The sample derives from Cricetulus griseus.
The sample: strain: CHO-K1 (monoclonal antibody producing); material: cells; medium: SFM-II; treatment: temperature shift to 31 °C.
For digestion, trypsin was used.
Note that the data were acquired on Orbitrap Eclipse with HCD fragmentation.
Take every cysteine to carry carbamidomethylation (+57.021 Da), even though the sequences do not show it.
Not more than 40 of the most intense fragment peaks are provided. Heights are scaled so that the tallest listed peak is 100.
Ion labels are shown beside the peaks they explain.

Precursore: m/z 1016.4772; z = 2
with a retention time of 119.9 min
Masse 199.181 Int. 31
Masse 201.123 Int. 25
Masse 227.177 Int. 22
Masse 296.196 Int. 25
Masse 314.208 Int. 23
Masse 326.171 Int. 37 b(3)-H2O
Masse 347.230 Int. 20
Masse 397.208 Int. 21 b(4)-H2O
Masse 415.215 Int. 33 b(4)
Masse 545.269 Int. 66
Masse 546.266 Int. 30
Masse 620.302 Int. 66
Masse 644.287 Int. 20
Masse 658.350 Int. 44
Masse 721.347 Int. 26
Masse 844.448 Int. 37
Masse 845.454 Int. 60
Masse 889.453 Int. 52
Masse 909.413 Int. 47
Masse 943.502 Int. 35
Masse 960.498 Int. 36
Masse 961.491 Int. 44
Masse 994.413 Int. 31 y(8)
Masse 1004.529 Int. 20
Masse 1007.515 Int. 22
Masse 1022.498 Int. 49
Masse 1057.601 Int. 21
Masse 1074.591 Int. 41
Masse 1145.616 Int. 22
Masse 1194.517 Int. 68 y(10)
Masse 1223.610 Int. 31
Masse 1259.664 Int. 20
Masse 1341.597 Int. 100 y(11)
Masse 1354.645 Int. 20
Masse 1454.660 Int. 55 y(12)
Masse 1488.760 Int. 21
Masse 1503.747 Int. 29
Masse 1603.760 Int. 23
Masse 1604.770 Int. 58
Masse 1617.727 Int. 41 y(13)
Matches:
1. ETLAYLFSLEEEEAMEK, 90%
Formula: C90H138N18O33S | Calculated mass: 2030.9394 Da | Cleavages seen: 5 of 16 | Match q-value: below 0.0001 | Stretches of unproven order: E1-A4, S8-L9, E10-K17
Looks chimeric with: LISLTDENALAGNEELTVK [z=2] - b(2) at 227.177, b(3) at 314.208, y(3) at 347.230, y(8) at 889.453, y(9) at 960.498